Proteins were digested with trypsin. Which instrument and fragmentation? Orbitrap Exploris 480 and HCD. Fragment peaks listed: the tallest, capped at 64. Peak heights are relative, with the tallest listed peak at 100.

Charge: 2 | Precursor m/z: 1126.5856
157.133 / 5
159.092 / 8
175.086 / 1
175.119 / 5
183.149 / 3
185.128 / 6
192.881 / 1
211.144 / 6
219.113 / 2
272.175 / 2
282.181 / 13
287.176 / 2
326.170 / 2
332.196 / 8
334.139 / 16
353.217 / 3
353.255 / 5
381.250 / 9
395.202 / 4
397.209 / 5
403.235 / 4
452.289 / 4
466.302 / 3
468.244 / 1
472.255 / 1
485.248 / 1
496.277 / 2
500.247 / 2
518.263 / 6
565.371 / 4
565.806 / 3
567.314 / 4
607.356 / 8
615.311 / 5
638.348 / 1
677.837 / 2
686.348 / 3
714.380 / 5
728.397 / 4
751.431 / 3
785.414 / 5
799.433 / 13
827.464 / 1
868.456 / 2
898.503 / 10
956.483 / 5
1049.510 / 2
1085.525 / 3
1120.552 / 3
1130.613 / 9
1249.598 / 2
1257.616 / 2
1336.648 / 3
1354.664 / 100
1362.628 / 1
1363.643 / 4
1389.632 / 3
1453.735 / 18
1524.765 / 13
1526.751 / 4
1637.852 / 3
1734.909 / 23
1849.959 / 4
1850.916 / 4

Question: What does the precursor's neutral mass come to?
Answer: The neutral mass is 2251.157 Da, from (m/z − 1.00728) × 2.

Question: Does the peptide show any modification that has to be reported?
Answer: No modification to report.

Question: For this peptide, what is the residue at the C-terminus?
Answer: Arginine [R].

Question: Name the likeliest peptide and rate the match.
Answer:
- AIFADPLAVPTAESFDLVGYR, probability 0.99

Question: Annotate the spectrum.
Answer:
157.133,a2+
175.119,y1+
183.149,PL-CO internal
185.128,b2+
211.144,PL internal
219.113,FA internal
282.181,PLA internal
326.170,DPL internal
332.196,b3+
334.139,FAD internal
381.250,PLAV internal
395.202,y3+
397.209,ADPL internal
403.235,b4+
500.247,b5-H2O+
518.263,b5+
607.356,y5+
615.311,b6+
677.837,y12++
728.397,b7+
799.433,b8+
898.503,b9+
956.483,y8+
1085.525,y9+
1257.616,y11+
1336.648,y12-H2O+
1354.664,y12+
1453.735,y13+
1524.765,y14+
1637.852,y15+
1734.909,y16+

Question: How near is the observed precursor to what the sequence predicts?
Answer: By calculation the m/z is 1126.5835, which means an error of +1.8 ppm.

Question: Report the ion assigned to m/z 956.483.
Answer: The ion y8+ gives the peak at m/z 956.483; it corresponds to the last 8 residues (SFDLVGYR), charge 1+.

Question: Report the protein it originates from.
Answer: Carbohydrate ABC transporter membrane protein 2, CUT1 family (Pden_2470, A1B4W3), residues 42 to 62.